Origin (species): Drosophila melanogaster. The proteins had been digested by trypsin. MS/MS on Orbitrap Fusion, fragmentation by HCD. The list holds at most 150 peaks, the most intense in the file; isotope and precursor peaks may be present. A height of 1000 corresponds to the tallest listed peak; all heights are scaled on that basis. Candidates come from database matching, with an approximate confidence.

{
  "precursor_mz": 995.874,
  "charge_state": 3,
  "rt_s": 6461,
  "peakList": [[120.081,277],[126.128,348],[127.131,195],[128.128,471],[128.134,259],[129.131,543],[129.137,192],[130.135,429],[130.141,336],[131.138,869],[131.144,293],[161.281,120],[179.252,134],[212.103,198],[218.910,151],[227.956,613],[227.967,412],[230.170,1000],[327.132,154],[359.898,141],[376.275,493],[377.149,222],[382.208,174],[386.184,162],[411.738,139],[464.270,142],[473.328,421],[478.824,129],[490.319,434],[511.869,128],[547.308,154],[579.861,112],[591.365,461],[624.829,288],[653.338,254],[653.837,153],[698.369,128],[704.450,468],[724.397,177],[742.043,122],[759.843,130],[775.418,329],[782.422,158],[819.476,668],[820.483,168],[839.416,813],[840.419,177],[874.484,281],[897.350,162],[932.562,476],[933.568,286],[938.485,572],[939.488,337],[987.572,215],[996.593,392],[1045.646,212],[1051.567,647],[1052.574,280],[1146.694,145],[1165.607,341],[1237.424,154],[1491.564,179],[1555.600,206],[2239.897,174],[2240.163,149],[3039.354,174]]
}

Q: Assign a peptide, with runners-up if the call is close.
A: {"(tmt)-YAM(ox)LDVLNTGAM(ox)IGQTLIDLTNK(tmt)": "99%"}

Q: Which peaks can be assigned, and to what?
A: 230.170 cleaved tag | 131.138 reporter | 839.416 b5+ | 819.476 y5+ | 1051.567 b7+ | 938.485 b6+ | 129.131 reporter | 376.275 y1+ | 932.562 y6+ | 128.128 reporter | 704.450 y4+ | 591.365 y3+ | 490.319 y2+ | 130.135 reporter | 126.128 reporter | 1165.607 b8+ | 939.488 b6+ isotope | 130.141 reporter | 775.418 b5-CH4SO+ | 131.144 reporter | 933.568 y6+ isotope | 874.484 b6-CH4SO+ | 1052.574 b7+ isotope | 128.134 reporter | 377.149 int(TGAM(ox)) | 987.572 b7-CH4SO+ | 1045.646 y7+ | 127.131 reporter | 129.137 reporter | 840.419 b5+ isotope | 820.483 y5+ isotope | 547.308 b3-CH4SO+ | 1146.694 y8+ | 464.270 b2+